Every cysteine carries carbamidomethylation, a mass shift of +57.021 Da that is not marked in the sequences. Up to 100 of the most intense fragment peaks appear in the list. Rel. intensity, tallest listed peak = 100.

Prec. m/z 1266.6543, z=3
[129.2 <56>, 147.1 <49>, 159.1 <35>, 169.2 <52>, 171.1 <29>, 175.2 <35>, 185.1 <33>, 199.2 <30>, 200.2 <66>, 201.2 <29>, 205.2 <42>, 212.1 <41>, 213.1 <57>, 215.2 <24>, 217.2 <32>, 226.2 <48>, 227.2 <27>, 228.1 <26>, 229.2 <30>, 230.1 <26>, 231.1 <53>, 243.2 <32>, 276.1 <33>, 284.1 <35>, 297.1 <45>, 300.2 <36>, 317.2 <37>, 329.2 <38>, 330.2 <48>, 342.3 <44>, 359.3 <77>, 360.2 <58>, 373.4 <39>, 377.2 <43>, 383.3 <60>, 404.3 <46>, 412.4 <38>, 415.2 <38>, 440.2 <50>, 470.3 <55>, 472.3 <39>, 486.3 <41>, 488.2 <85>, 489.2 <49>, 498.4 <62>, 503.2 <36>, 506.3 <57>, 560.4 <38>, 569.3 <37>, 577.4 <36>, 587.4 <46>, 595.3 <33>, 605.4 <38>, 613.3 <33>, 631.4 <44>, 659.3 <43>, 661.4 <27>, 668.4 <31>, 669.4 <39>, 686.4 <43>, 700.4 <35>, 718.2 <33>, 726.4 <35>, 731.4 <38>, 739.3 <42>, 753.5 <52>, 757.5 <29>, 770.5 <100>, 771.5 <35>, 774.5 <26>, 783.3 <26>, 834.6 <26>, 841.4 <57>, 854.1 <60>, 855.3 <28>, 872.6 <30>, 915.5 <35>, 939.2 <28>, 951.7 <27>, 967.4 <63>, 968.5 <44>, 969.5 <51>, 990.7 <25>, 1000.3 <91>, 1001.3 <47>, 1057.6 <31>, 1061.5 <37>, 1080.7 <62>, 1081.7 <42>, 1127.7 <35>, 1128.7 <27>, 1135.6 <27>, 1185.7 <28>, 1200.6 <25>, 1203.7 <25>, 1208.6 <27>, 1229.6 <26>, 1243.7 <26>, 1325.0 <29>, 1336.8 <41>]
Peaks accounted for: y1 +K 147.1 | y3 +GI 317.2 | y4 +S 404.3 | y5 +V 503.2 | y8 +PAV 770.5 | y9 +A 841.4 | y11 +GA 969.5 | y13 +AS 1127.7 | y20++ 951.7 | y21++ +P 1000.3 | y22++ +D 1057.6 | b2 +FG 205.2 | b3 +A 276.1 | b4 +T 377.2 | b5 +E 506.3 | b6 +V 605.4 | b24++ 1229.6 | y1-H2O 129.2 | y8 M+1 771.5 | y13 M+1 1128.7
Sequences that fit:
1. FGATEVLDPAVDDVAALDPKVDAFVDASGAAPAVVSGIK, 99%
Molecular formula: C170H269N41O57
Precursor error: -0.0 ppm
Bonds covered: 17 of 38
Neutral mass: 3796.941 Da

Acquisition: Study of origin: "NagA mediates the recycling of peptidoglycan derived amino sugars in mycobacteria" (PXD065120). Source organism: Mycolicibacterium smegmatis. Conditions of this sample: material: whole cells; medium: Middlebrook 7H9; time: mid-exponential phase (OD600 0.8); genotype: wild type. The peptides come from proteins digested with trypsin. The experiment used Orbitrap Fusion as its mass spectrometer. The fragment scans are low resolution (about ±0.5 m/z).